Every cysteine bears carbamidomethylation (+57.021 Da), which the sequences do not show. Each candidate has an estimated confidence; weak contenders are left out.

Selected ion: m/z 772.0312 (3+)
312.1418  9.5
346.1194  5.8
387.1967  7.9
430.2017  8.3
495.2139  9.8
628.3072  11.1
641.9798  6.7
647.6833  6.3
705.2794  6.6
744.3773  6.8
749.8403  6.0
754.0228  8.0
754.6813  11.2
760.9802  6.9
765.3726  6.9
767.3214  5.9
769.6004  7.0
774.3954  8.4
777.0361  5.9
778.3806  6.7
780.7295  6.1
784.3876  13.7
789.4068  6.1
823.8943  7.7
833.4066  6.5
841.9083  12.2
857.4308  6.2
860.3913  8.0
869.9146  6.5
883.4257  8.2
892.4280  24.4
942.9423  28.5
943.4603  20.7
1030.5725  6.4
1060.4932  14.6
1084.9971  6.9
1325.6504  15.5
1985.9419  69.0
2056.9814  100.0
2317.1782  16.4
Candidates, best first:
1) EQATTTDELAFTRPYGEQEK, probability 0.90
Chemical formula: C99H152N26O38
Error: -1.9 ppm
Intensity explained: 56%
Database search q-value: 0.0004
From protein: Malate synthase A (aceB, P08997)
Residues: 3-22
Protein's organism: Escherichia coli
Termini: one end was not made by the enzyme
Order not shown by the fragments: E1-Q2, E8-L9, F11-K20
Ion assignments: 1325.6504 [y11+], 784.3876 [y13++], 841.9083 [y14++], 892.4280 [y15++], 942.9423 [y16++], 1985.9419 [y17+], 2056.9814 [y18+], 430.2017 [b4+], 1060.4932 [b10+], 833.4066 [y14-NH3++], 883.4257 [y15-H2O++]

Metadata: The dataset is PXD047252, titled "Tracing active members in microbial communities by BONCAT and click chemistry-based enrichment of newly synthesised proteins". Species listed for the study: Saccharomyces cerevisiae and Escherichia coli str. K-12 substr. W3110. Sample conditions: extract: newly synthesised protein eluate (amino acid-blocked streptavidin beads). Protease used: trypsin. The experiment used Bruker Daltonics timsTOF series as its mass spectrometer.